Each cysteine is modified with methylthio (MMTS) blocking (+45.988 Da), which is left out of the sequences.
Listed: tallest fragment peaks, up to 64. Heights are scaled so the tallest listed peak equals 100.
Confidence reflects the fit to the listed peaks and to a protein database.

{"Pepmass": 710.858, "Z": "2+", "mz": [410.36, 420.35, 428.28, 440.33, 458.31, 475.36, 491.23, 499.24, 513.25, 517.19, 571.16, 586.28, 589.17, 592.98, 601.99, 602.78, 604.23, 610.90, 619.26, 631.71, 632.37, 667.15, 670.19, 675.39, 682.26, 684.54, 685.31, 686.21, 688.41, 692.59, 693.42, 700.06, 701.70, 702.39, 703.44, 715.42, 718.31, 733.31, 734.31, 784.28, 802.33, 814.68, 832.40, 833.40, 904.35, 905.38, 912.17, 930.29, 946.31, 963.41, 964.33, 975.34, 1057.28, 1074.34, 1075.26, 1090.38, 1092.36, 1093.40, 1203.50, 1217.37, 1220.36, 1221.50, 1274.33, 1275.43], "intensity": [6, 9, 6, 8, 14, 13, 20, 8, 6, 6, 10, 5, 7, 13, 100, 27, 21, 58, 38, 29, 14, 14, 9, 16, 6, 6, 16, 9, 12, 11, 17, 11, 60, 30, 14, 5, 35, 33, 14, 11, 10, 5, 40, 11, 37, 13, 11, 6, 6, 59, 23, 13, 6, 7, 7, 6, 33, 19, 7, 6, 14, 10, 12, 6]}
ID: SIQEMVEEEKAK
Est. probability: 0.90
PTMs: none
Theoretical neutral mass: 1419.6915 Da
Measured neutral mass: 1419.701 Da
Order not shown by the fragments: S1-I2, E9-K12
Fragment matches: 458.31 b4; 475.36 y4; 571.16 b5-H2O; 586.28 y5-H2O; 589.17 b5; 604.23 y5; 610.90 y10++; 670.19 b6-H2O; 688.41 b6; 701.70 parent-H2O++; 715.42 y6-H2O; 733.31 y6; 734.31 y6 isotope; 832.40 y7; 833.40 y7 isotope; 946.31 b8; 963.41 y8; 964.33 y8 isotope; 1057.28 b9-H2O; 1092.36 y9; 1093.40 y9 isotope

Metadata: Organism of origin: Bemisia tabaci. Experimental condition: material: whole adult insects; medium: cotton seedlings. Digestion of the proteins employed trypsin. For these measurements the instrument was LTQ Orbitrap Velos. Fragments were measured at unit resolution, so match them within 0.5 m/z.